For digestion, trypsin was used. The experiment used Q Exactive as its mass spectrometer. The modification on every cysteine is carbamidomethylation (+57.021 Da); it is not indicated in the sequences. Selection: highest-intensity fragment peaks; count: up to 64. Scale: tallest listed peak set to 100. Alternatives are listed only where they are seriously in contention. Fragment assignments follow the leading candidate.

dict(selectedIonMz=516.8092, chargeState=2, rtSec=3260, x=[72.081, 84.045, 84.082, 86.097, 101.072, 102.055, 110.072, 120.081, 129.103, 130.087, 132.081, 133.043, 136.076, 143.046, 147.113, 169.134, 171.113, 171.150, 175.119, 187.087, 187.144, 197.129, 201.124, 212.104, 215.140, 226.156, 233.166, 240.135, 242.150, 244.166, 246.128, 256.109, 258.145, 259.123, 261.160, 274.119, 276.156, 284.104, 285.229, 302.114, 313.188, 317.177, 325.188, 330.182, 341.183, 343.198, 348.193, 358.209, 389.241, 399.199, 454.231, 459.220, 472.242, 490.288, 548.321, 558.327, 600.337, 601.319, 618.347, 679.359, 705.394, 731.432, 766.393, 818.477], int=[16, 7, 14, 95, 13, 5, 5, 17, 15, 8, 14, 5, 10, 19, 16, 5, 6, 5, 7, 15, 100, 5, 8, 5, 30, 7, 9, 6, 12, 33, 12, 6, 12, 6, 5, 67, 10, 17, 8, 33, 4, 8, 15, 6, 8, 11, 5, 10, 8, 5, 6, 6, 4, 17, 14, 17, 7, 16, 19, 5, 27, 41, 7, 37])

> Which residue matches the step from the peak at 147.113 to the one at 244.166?
Peak-to-peak difference 97.053; matches proline (P), residue mass 97.053.

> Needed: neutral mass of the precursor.
1031.604 Da, where the mass equals 2 times (m/z − 1.00728).

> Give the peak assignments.
187.144 = a2, 86.097 = imm(L/I), 818.477 = y7, 244.166 = y2, 215.140 = b2, 705.394 = y6, 120.081 = imm(F), 558.327 = y5, 147.113 = y1, 129.103 = y1-18, 325.188 = int(LNP), 84.082 = imm(K-17), 358.209 = y3, 233.166 = int(LF-28), 130.087 = y1-17, 201.124 = int(SL), 341.183 = y3-17, 226.156 = y2-18, 330.182 = int(LFS-18), 261.160 = int(LF), 212.104 = int(NP), 197.129 = b2-18, 348.193 = int(LFS)

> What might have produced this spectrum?
TILFSLNPK (99%)
Probably co-isolated: DWIQTIEK, 2+, precursor 516.77. Ions: 276.156 = y2, 302.114 = b2, 389.241 = y3, 490.288 = y4, 618.347 = y5, 731.432 = y6